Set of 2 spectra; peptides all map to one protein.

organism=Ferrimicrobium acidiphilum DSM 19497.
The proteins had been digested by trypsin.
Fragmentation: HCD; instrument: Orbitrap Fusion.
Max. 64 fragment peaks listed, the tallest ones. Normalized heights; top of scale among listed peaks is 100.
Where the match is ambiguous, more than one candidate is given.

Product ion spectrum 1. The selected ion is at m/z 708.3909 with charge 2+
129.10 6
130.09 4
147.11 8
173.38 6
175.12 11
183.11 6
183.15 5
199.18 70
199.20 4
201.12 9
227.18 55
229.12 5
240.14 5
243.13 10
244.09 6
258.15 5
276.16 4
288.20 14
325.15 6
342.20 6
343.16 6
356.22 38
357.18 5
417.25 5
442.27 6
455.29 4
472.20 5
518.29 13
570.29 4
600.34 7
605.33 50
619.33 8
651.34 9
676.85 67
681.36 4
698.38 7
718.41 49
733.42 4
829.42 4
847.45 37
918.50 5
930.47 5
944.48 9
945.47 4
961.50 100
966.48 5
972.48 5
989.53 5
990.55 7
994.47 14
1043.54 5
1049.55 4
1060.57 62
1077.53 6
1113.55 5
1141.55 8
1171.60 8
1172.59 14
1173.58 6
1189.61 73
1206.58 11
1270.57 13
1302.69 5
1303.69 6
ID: LLEVNELSTEIR
Confidence: firm, 99%
Fragment ions: 175.12 -> y_1+; 288.20 -> y_2+; 417.25 -> y_3+; 518.29 -> y_4+; 605.33 -> y_5+; 718.41 -> y_6+; 847.45 -> y_7+; 961.50 -> y_8+; 1060.57 -> y_9+; 1189.61 -> y_10+; 1302.69 -> y_11+; 227.18 -> b_2+; 356.22 -> b_3+; 455.29 -> b_4+; 1043.54 -> y_9-NH3+; 1171.60 -> y_10-H2O+; 199.18 -> a_2+; 183.11 -> internal LS-H2O; 201.12 -> internal LS; 229.12 -> internal EV; 243.13 -> internal LE; 244.09 -> internal NE; 325.15 -> internal EVN-H2O; 342.20 -> internal LEV; 343.16 -> internal EVN; 357.18 -> internal NEL; 472.20 -> internal EVNE; 1303.69 -> y_11+ iso1

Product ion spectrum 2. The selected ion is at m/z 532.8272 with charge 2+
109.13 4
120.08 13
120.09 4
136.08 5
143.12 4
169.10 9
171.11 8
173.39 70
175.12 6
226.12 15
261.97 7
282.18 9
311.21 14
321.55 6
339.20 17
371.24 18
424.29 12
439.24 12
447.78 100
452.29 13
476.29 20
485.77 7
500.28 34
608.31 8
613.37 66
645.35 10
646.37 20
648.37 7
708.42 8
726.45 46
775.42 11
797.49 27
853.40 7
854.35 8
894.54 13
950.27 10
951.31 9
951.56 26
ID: IGPALLEPVR
Confidence: firm, 99%
Fragment ions: 175.12 -> y_1+; 371.24 -> y_3+; 500.28 -> y_4+; 613.37 -> y_5+; 726.45 -> y_6+; 797.49 -> y_7+; 894.54 -> y_8+; 447.78 -> y_8++; 951.56 -> y_9+; 476.29 -> y_9++; 171.11 -> b_2+; 339.20 -> b_4+; 452.29 -> b_5+; 143.12 -> a_2+; 311.21 -> a_4+; 424.29 -> a_5+; 169.10 -> internal PA; 226.12 -> internal GPA; 282.18 -> internal PAL

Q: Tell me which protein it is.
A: Glutathione import ATP-binding protein GsiA (gsiA1, A0A0D8FYT6).

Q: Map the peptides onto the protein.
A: LLEVNELSTEIR (4-15), IGPALLEPVR (451-460).

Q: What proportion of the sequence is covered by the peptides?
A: 22 of 682 residues, which is 3%.